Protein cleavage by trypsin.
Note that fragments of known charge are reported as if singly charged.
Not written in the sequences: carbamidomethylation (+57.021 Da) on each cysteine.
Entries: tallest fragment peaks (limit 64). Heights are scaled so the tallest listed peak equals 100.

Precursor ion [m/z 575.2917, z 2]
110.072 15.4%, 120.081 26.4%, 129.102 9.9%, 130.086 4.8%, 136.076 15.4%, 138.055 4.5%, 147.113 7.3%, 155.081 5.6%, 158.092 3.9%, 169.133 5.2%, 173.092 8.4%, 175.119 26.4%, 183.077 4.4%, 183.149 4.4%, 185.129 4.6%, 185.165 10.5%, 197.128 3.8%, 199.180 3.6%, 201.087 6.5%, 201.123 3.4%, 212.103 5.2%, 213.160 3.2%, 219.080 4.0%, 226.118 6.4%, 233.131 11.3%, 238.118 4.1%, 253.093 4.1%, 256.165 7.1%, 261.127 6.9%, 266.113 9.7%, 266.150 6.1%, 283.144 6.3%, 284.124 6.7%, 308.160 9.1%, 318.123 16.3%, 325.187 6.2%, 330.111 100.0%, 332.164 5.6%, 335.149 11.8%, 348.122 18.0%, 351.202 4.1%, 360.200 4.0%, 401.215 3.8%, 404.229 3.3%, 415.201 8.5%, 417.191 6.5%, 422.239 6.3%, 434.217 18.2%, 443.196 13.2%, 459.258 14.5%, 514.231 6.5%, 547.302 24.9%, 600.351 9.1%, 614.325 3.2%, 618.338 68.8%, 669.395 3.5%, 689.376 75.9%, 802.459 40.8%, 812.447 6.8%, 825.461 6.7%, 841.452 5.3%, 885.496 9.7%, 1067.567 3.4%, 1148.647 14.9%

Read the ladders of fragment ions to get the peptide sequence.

The precursor is at m/z 575.2917, its charge is 2+, and its neutral mass is 1148.569 Da.

Beginning at water plus a proton (19.018), read the y ions from the C-terminus:
y1 175.119: +156.101 = R
y2 335.149: +160.030 = C(+57.02)
y3 434.217: +99.068 = V
y4 547.302: +113.085 = L/I
y5 618.338: +71.036 = A
y6 689.376: +71.038 = A
y7 802.459: +113.083 = L/I
Delta mass, final y ion to intact peptide (MH+): 347.12 = an unread stretch

Series: b; read from: N-terminus; start: a proton (1.007):
b2 201.087: +200.080 = possibly A + E
b3 348.122: +147.035 = M(+15.99)

That gives [200.080 Da]M[Oxidation]LAALVCR; these steps do not settle the rest. I and L are not distinguished.

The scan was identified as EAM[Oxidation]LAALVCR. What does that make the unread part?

EA weighs 200.080, for the gap of 200.080.
Its calculated mass is 1148.568 Da, and the precursor gives 1148.569.

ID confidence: very strong
Fragment matches: 330.111 is b3-H2O; 689.376 is y6; 618.338 is y5; 802.459 is y7; 175.119 is y1; 547.302 is y4; 434.217 is y3; 348.122 is b3; 318.123 is y2-NH3; 443.196 is b4-H2O; 335.149 is y2; 233.131 is internal-M[Oxidation]L-CO; 185.165 is internal-LV-CO; 885.496 is y8-CH4SO; 173.092 is a2; 256.165 is internal-LAA; 261.127 is internal-M[Oxidation]L; 284.124 is b3-CH4SO; 417.191 is y3-NH3; 514.231 is b5-H2O; 201.087 is b2; 332.164 is internal-AM[Oxidation]L; 185.129 is internal-LA; 183.077 is b2-H2O; 219.080 is internal-AM[Oxidation]; 158.092 is y1-NH3; 213.160 is internal-LV